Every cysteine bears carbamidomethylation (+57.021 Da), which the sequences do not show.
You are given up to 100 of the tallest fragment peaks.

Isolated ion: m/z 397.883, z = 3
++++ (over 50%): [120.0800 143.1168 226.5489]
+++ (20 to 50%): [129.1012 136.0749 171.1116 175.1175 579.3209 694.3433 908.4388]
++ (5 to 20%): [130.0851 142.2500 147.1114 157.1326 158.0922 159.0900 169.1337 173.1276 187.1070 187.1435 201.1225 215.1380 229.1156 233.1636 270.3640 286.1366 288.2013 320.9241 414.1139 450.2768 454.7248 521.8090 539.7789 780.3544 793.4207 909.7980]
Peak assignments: 147.1114 y1 +K, 450.2768 y3 +FR, 579.3209 y4 +E, 694.3433 y5 +D, 793.4207 y6 +V, 908.4388 y7 +D, 454.7248 y7^2, 539.7789 y9^2 +GL, 171.1116 b2 +LG, 129.1012 y1-18, 130.0851 y1-17, 143.1168 a2, 201.1225 internal LD-28, 229.1156 internal LD, 286.1366 internal GLD, 120.0800 Imm-F
Peptide call: LGLDVDEFRK [confident, 99%]
Mods: none
Calculated mass: 1190.6295 Da
Bonds covered: 8 of 9
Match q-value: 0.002
Residues whose order the peaks leave open: F8-R9

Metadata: Conditions of this sample: material: tomb wall material. Proteolysis was carried out with trypsin. Mass spectrometer used: Orbitrap Exploris 480.